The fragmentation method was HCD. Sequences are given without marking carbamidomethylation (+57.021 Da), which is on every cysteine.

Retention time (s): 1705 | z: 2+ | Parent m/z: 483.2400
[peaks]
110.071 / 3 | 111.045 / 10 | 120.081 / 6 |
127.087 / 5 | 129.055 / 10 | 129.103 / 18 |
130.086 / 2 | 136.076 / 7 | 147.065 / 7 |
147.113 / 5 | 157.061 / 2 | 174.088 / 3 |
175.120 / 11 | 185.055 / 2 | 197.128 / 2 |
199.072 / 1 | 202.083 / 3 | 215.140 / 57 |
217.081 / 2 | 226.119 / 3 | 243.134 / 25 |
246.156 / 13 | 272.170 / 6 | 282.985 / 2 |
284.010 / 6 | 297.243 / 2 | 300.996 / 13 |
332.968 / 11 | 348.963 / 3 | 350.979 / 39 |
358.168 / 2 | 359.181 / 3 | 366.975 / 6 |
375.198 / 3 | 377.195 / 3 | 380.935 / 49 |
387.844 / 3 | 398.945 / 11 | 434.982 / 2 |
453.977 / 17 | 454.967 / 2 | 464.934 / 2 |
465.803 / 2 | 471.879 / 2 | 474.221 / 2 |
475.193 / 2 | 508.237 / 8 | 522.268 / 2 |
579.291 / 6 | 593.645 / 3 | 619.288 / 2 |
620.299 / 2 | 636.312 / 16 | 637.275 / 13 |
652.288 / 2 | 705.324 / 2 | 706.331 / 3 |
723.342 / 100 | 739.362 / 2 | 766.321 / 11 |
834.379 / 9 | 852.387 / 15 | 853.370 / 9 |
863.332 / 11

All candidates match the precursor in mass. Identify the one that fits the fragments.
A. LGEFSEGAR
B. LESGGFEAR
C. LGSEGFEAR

B = LESGGFEAR. Tally of matched b and y ions: 3 for A, 9 for B and 6 for C.

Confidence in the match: secure, 99%
Matched peaks: 175.120 y1+; 246.156 y2+; 375.198 y3+; 522.268 y4+; 579.291 y5+; 636.312 y6+; 723.342 y7+; 852.387 y8+; 243.134 b2+; 619.288 y6-NH3+; 834.379 y8-H2O+; 215.140 a2+; 199.072 internal ES-H2O; 202.083 internal SGG; 217.081 internal ES; 120.081 immonium F